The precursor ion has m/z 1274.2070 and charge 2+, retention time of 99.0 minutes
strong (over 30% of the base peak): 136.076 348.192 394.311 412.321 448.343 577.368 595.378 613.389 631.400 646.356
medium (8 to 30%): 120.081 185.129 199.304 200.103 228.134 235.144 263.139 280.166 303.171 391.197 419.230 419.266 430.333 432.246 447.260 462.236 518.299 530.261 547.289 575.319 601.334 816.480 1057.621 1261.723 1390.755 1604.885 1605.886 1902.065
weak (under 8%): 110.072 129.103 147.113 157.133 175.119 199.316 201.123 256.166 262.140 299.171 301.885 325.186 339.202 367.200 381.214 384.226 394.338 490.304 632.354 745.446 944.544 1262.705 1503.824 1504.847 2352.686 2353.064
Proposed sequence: ALYVQAPTVTIEGFLQALSLAVDK
Probability: 0.99
PTMs: none
Molecular formula: C118H191N27O35
Monoisotopic mass: 2546.3996 Da
Bonds covered: 17 of 23
Taxon: Homo sapiens
Neutral mass: 2546.399 Da
Fragment ions: y1 at 147.113, y2 at 262.140, y4 at 432.246, y6 at 632.354, y7 at 745.446, y8 at 816.480, y9 at 944.544, y10 at 1057.621, y12 at 1261.723, y13 at 1390.755, y14 at 1503.824, y15 at 1604.885, y18 at 1902.065, b2 at 185.129, b3 at 348.192, b4 at 447.260, b5 at 575.319, b6 at 646.356, y1-H2O at 129.103, a2 at 157.133, a4 at 419.266, int VQA at 299.171, int YVQ at 391.197, int YVQA at 462.236, immonium F at 120.081, immonium Y at 136.076, y15 isotope at 1605.886

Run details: This one is from Homo sapiens. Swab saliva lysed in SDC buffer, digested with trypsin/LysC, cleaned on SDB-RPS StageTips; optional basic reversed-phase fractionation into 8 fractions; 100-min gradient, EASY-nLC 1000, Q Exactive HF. Experimental condition: material: saliva; clinical group: healthy; fraction: 1. Fragmentation mode: HCD.